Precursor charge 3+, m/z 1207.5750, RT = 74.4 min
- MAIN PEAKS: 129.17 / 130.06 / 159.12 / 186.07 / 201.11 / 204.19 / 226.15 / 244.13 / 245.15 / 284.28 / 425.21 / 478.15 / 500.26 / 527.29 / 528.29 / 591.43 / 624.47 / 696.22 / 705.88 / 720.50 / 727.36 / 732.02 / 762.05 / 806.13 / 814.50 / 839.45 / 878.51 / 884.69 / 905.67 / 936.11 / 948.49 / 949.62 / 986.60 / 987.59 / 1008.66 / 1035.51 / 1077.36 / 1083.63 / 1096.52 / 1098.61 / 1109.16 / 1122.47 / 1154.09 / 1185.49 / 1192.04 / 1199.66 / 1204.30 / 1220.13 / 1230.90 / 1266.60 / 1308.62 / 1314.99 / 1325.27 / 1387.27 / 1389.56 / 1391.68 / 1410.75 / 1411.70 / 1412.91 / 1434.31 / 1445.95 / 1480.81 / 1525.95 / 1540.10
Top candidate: HVIQIESAEDWTAEEATNADPQAQGAMSLPSVPK
ID confidence: 0.90
Mods: none
Matched intensity: 45%
Bond coverage: 14 of 33
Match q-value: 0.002
Taxon: Mus musculus
Residues whose order the peaks leave open: H1-Q4, S7-A8, E9-D10, T12-A13, E14-A16, T17-D20, P21-Q22, A23-Q24, G25-M27, S28-L29, P30-V32, P33-K34
Labelled peaks:
244.13	y2
527.29	y5
1411.70	y14+i
1410.75	y14
1122.47	b10
1185.49	y12
226.15	y2-H2O
129.17	y1-H2O
986.60	y10
1308.62	b11
159.12	Imm-W
528.29	y5+i
720.50	b6
478.15	b4
1480.81	b13
987.59	y10+i
1096.52	y11-H2O
591.43	b5
1391.68	b12-H2O
905.67	b16(2+)
878.51	b8
727.36	y7

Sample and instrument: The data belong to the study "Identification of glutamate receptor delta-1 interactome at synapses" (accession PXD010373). Organism of origin: Mus musculus. The proteins underwent trypsin digestion. Spectra from Orbitrap Fusion Lumos, fragmentation method HCD. Fragment tolerance: 0.5 m/z.